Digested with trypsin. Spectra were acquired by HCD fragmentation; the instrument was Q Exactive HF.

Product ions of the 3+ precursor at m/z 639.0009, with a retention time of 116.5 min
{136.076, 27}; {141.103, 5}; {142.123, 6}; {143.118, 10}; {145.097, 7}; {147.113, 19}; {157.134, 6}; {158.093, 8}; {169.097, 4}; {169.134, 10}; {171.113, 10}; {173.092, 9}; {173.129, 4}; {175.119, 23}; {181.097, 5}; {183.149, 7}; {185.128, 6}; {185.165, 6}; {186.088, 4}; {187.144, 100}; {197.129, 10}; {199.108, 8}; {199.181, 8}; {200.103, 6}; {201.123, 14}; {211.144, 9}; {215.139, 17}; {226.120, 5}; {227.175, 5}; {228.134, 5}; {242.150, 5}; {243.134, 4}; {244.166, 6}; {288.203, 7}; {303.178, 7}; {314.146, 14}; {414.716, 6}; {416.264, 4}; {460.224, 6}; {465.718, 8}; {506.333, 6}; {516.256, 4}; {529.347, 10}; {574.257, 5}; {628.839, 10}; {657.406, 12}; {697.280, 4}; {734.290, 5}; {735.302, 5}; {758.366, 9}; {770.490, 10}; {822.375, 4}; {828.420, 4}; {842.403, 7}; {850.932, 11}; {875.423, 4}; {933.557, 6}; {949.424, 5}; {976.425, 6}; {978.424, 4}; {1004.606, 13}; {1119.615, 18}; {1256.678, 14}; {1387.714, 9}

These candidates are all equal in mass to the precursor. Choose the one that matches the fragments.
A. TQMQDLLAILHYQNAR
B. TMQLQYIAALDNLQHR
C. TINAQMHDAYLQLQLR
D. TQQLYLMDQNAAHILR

The answer is C, TINAQMHDAYLQLQLR.

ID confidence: firm, 99%
Annotated peaks: 175.119 = y1; 288.203 = y2; 416.264 = y3; 529.347 = y4; 657.406 = y5; 770.490 = y6; 933.557 = y7; 1119.615 = y9; 1256.678 = y10; 628.839 = y10(2+); 1387.714 = y11; 850.932 = y14(2+); 215.139 = b2; 158.093 = y1-NH3; 197.129 = b2-H2O; 187.144 = a2; 186.088 = internal-NA; 200.103 = internal-AQ; 228.134 = internal-IN; 242.150 = internal-LQ; 314.146 = internal-NAQ; 136.076 = immonium Y